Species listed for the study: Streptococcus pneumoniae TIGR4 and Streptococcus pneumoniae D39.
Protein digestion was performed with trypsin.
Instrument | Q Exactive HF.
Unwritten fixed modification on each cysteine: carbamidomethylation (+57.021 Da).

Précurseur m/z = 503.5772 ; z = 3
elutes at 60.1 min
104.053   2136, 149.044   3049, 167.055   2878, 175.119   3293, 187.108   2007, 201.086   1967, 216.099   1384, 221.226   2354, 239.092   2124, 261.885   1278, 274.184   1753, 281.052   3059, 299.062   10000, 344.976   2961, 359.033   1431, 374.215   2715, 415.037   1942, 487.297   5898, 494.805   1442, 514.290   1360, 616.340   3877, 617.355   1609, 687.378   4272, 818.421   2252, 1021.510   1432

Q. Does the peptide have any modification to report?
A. Nope.

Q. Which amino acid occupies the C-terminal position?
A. R (arginine).

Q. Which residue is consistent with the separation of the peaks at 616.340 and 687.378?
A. The gap comes to 71.038. The residue that fits is alanine (A), residue mass 71.037.

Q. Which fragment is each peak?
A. y1 = 175.12 | y3 = 374.22 | y4 = 487.30 | y5 = 616.34 | y6 = 687.38 | y7 = 818.42 | immonium M = 104.05

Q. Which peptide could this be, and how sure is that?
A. QFSQAEMAELQAR - 99%

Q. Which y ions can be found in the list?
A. y1, y3, y4, y5, y6 and y7.